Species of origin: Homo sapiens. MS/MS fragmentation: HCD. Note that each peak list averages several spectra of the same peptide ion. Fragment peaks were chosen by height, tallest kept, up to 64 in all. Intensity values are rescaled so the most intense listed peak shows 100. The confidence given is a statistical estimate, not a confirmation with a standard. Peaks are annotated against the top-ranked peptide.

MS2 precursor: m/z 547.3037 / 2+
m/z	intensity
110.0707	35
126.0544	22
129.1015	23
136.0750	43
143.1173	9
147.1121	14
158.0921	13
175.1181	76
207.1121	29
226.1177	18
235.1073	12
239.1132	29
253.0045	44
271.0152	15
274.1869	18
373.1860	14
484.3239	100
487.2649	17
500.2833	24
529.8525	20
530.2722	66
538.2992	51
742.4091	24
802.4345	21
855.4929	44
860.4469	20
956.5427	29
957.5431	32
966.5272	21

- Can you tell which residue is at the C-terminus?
  R, arginine.

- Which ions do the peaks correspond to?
  175.12 y1 +R
274.19 y2 +V
500.28 y4 +PE
742.41 y6 +LE
855.49 y7 +L
956.54 y8 +T
239.11 b2 +HT
158.09 y1-NH3
538.30 p-H2O++
110.07 H immonium
957.54 y8 M+1

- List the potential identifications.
  HTLLEPEVR
Conf.: secure